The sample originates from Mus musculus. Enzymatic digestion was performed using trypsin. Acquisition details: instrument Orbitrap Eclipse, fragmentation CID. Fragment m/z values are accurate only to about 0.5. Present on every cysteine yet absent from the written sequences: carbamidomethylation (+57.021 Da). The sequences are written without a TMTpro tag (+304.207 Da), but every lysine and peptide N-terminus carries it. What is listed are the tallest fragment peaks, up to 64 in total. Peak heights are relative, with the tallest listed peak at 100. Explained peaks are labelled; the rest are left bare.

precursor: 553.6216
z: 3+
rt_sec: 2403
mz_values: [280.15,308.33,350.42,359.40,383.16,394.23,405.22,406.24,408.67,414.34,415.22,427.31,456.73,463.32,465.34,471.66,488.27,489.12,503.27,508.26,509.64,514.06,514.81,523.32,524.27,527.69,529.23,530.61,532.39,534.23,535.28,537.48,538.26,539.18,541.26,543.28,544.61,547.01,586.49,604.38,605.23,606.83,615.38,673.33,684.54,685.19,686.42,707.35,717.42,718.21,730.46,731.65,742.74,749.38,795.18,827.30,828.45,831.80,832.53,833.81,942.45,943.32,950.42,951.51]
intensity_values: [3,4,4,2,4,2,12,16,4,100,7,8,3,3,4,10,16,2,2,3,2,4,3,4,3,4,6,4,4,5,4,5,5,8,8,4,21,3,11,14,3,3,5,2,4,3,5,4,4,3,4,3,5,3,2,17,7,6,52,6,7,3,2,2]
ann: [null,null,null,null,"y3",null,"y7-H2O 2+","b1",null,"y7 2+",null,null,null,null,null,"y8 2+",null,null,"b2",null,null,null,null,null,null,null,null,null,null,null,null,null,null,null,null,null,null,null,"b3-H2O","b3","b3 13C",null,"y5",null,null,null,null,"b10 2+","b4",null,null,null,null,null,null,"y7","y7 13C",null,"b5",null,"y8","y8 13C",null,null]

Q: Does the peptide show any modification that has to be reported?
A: No, none.

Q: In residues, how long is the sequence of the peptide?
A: Its length is 12 residues.

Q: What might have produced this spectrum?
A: TPTLDPDTMHAR, 0.99

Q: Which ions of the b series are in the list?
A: b1, b2, b3, b4, b5 and b10.

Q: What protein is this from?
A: Tripartite motif-containing protein 14 (Trim14, Q8BVW3), residues 266 to 277.

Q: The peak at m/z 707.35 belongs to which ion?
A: At m/z 707.35: b10 2+, corresponding to the first 10 residues (TPTLDPDTMH), charge 2+.